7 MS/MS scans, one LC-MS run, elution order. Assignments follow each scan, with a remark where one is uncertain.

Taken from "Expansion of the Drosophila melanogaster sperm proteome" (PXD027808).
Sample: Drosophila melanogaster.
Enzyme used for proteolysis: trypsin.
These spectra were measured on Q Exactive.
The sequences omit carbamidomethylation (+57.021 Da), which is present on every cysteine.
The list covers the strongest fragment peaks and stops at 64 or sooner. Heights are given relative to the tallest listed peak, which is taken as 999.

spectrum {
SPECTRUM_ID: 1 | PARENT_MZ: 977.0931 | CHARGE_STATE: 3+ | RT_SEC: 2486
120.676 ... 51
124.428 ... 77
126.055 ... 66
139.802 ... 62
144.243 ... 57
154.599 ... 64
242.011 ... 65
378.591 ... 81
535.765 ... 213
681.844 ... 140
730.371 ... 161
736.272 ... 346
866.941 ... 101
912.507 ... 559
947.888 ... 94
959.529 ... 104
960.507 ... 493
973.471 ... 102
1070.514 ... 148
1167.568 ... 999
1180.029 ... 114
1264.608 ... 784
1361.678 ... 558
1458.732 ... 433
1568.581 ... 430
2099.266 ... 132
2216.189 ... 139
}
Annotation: {"973.471": "y11", "1070.514": "y12 +P", "535.765": "y12^2", "1167.568": "y13 +P", "1264.608": "y14 +P", "1361.678": "y15 +P", "1458.732": "y16 +P", "736.272": "b14^2", "1568.581": "b15 +P"}
Sequences that fit:
1. AAGEDDN[Deamidated]GCRDDPPPPPPPPTSGGSGSAPR (prob. 0.60)

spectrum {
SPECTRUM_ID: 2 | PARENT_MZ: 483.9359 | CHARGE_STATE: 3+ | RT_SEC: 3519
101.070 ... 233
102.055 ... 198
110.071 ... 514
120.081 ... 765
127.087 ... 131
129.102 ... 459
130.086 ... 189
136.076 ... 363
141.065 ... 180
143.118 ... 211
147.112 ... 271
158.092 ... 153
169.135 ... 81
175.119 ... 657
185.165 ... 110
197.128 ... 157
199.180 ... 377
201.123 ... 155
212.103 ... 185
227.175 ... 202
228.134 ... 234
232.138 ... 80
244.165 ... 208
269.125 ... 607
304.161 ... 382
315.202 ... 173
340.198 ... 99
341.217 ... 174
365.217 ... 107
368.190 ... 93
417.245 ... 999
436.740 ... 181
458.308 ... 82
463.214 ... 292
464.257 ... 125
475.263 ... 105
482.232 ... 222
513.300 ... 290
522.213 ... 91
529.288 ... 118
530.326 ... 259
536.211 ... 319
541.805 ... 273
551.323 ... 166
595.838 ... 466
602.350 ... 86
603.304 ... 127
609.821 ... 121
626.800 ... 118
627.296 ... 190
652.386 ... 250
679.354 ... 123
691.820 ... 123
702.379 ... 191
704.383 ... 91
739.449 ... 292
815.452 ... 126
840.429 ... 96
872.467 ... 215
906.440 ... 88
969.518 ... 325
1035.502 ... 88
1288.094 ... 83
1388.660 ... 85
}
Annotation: {"175.119": "y1 +R", "458.308": "y4 +AVL", "652.386": "y6 +GH", "815.452": "y7 +Y", "872.467": "y8 +G", "436.740": "y8^2", "969.518": "y9 +P", "541.805": "y10^2 +I", "141.065": "b2 +[Delta:H(2)C(2)]-GG", "269.125": "b3 +Q", "368.190": "b4 +V", "158.092": "y1-NH3", "464.257": "b5-NH3", "340.198": "a4", "341.217": "int. QVI", "101.070": "immonium Q", "110.071": "immonium H", "136.076": "immonium Y"}
Sequences that fit:
1. [Delta:H(2)C(2)]-GGQVIPGYGHAVLR (prob. 0.85)

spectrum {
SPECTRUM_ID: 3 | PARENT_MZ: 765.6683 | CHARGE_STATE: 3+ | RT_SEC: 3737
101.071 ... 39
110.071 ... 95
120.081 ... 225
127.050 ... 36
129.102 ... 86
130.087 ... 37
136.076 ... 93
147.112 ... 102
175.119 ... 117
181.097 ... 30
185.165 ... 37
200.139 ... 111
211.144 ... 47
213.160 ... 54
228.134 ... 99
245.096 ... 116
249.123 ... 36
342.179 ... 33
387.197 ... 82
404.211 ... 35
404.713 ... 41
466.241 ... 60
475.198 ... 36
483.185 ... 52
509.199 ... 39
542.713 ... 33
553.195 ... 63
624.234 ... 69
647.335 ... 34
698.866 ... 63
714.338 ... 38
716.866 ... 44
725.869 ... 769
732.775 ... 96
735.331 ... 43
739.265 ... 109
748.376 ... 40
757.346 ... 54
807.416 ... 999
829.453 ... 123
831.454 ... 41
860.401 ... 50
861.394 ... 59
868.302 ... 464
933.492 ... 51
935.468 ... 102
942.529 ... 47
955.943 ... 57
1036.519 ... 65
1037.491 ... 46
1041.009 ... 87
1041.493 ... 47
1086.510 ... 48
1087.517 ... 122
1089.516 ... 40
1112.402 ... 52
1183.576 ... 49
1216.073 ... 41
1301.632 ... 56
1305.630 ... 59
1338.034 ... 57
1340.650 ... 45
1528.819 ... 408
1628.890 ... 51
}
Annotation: {"175.119": "y1 +R", "466.241": "y3 +YQ", "807.416": "y6 +PLM", "404.211": "y6^2", "935.468": "y7 +Q", "1036.519": "y8 +T", "1183.576": "y9 +F", "714.338": "y11^2 +PM[Oxidation]", "553.195": "b5", "624.234": "b6 +A", "739.265": "b7 +D", "868.302": "b8 +E", "483.185": "b9^2 +P", "1112.402": "b10 +M[Oxidation]", "211.144": "int. PL", "245.096": "int. PM[Oxidation]", "249.123": "int. FT", "101.071": "immonium Q", "110.071": "immonium H", "120.081": "immonium F", "136.076": "immonium Y"}
Sequences that fit:
1. N[Deamidated]GHNEADEPM[Oxidation]FTQPLMYQR (prob. 0.75)
2. NGHN[Deamidated]EADEPM[Oxidation]FTQPLMYQR (prob. 0.15)
Same sequence; the site is what is uncertain.

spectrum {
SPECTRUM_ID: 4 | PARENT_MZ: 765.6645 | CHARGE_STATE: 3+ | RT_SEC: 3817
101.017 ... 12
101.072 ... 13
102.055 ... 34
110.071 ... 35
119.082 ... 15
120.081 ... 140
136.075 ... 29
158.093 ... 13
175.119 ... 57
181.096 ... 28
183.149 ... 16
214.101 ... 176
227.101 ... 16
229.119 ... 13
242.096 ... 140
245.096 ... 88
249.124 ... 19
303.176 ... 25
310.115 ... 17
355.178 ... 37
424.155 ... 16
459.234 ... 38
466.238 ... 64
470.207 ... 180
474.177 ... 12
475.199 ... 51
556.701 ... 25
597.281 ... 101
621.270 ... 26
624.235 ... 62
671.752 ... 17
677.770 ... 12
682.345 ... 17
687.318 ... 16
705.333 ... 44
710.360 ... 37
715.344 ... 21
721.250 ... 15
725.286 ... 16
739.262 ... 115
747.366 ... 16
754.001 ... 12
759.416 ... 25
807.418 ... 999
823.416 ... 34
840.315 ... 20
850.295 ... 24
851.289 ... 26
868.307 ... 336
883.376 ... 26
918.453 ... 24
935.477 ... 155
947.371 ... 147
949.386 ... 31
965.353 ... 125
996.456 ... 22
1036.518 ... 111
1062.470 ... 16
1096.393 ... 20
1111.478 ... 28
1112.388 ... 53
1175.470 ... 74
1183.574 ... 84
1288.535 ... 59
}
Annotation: {"175.119": "y1 +R", "303.176": "y2 +Q", "466.238": "y3 +Y", "597.281": "y4 +M", "710.360": "y5 +L", "807.418": "y6 +P", "935.477": "y7 +Q", "1036.518": "y8 +T", "1183.574": "y9 +F", "310.115": "b3 +N[Deamidated]GH", "424.155": "b4 +N", "624.235": "b6 +EA", "739.262": "b7 +D", "868.307": "b8 +E", "965.353": "b9 +P", "1112.388": "b10 +M[Oxidation]", "556.701": "b10^2", "158.093": "y1-NH3", "918.453": "y7-NH3", "705.333": "y11-H2O^2", "721.250": "b7-H2O", "850.295": "b8-H2O", "851.289": "b8-NH3", "474.177": "b9-H2O^2", "671.752": "b12-H2O^2", "840.315": "a8", "227.101": "int. EP", "245.096": "int. PM[Oxidation]", "249.124": "int. FT", "621.270": "int. PM[Oxidation]FTQ", "101.072": "immonium Q", "102.055": "immonium E", "110.071": "immonium H", "120.081": "immonium F", "136.075": "immonium Y"}
Sequences that fit:
1. N[Deamidated]GHNEADEPM[Oxidation]FTQPLMYQR (prob. 0.95)

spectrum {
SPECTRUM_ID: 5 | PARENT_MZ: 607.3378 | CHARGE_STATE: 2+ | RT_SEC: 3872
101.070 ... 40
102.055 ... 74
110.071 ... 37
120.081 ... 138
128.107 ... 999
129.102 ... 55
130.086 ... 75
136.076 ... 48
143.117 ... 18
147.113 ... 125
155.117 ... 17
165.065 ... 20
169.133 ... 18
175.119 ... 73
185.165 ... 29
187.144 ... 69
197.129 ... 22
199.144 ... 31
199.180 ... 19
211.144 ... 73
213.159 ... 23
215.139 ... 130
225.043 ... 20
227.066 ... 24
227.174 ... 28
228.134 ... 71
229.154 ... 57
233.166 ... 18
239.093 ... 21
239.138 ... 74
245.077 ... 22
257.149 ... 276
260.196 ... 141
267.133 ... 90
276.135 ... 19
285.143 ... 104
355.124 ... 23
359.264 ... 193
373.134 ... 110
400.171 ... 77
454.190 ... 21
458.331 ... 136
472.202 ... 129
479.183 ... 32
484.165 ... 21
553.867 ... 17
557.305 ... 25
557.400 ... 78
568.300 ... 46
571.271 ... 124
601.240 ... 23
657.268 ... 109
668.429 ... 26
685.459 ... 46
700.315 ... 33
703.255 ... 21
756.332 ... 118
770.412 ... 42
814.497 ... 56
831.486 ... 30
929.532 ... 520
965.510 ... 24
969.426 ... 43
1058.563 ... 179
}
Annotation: {"147.113": "y1 +K", "260.196": "y2 +L", "359.264": "y3 +V", "458.331": "y4 +V", "557.400": "y5 +V", "685.459": "y6 +Q", "814.497": "y7 +E", "929.532": "y8 +D", "1058.563": "y9 +E", "285.143": "b2 +[Acetyl]-LE", "400.171": "b3 +D", "657.268": "b5 +EQ", "756.332": "b6 +V", "129.102": "y1-H2O", "130.086": "y1-NH3", "668.429": "y6-NH3", "267.133": "b2-H2O", "128.107": "a1", "257.149": "a2", "185.165": "int. VL-CO", "199.144": "int. VV", "213.159": "int. VL", "227.066": "int. ED-H2O", "228.134": "int. QV", "245.077": "int. ED", "355.124": "int. DEQ-H2O", "373.134": "int. DEQ", "472.202": "int. DEQV", "101.070": "immonium Q", "102.055": "immonium E"}
Sequences that fit:
1. [Acetyl]-LEDEQVVVLK (prob. 0.85)

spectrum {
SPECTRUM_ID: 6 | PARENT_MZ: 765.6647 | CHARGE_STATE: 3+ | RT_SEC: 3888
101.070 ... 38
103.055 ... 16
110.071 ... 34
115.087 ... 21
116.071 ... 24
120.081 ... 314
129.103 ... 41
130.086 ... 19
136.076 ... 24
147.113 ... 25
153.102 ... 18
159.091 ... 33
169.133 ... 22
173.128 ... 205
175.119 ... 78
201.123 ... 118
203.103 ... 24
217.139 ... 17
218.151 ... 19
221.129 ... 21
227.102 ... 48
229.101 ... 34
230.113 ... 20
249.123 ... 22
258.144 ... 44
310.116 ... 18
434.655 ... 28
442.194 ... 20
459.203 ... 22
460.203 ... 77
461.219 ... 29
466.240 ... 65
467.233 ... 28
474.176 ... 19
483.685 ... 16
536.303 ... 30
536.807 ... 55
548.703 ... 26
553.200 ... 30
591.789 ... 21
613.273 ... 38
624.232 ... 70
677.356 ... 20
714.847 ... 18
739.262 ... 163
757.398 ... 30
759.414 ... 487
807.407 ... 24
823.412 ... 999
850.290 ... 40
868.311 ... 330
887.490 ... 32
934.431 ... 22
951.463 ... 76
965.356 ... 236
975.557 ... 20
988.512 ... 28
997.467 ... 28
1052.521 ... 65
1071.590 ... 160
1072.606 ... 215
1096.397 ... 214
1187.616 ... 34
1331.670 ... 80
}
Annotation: {"175.119": "y1 +R", "466.240": "y3 +YQ", "613.273": "y4 +M[Oxidation]", "823.412": "y6 +PL", "951.463": "y7 +Q", "1052.521": "y8 +T", "310.116": "b3 +N[Deamidated]GH", "553.200": "b5 +NE", "624.232": "b6 +A", "739.262": "b7 +D", "868.311": "b8 +E", "434.655": "b8^2", "965.356": "b9 +P", "1096.397": "b10 +M", "548.703": "b10^2", "759.414": "y6-CH4SO", "934.431": "y7-NH3", "988.512": "y8-CH4SO", "591.789": "y9-NH3^2", "850.290": "b8-H2O", "474.176": "b9-H2O^2", "221.129": "int. FT-CO", "227.102": "int. EP", "229.101": "int. PM", "230.113": "int. TQ", "249.123": "int. FT", "101.070": "immonium Q", "110.071": "immonium H", "120.081": "immonium F", "136.076": "immonium Y"}
Sequences that fit:
1. N[Deamidated]GHNEADEPMFTQPLM[Oxidation]YQR (prob. 0.95)

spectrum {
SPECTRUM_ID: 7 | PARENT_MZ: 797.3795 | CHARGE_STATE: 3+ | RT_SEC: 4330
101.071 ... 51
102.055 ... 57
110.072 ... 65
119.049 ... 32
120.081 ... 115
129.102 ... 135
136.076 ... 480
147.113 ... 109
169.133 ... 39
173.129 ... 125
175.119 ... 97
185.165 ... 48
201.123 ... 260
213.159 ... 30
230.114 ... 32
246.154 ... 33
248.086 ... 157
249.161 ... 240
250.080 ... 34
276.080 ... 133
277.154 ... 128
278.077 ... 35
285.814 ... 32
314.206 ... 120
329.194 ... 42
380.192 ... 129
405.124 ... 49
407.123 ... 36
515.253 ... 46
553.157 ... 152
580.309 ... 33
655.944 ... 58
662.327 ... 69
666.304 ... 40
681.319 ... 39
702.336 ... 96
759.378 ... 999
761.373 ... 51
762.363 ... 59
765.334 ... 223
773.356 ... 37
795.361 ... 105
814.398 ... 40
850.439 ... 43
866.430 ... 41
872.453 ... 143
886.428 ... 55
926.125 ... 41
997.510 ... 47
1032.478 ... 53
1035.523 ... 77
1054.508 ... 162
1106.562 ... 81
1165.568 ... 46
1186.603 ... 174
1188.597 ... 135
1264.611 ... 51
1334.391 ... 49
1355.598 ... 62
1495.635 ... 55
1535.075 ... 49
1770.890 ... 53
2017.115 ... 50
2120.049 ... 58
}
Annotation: {"175.119": "y1 +R", "329.194": "y3 +GP", "515.253": "y5 +GE", "662.327": "y6 +F", "759.378": "y7 +P", "380.192": "y7^2", "872.453": "y8 +L", "1035.523": "y9 +Y", "1106.562": "y10 +A", "277.154": "b2 +YL", "1355.598": "b12", "249.161": "a2", "230.114": "int. TQ", "101.071": "immonium Q", "102.055": "immonium E", "120.081": "immonium F", "136.076": "immonium Y"}
Sequences that fit:
1. YLEN[Deamidated]GKDYTQAAYLPFGEGPR (prob. 0.80)
2. YLENGKDYTQ[Deamidated]AAYLPFGEGPR (prob. 0.05)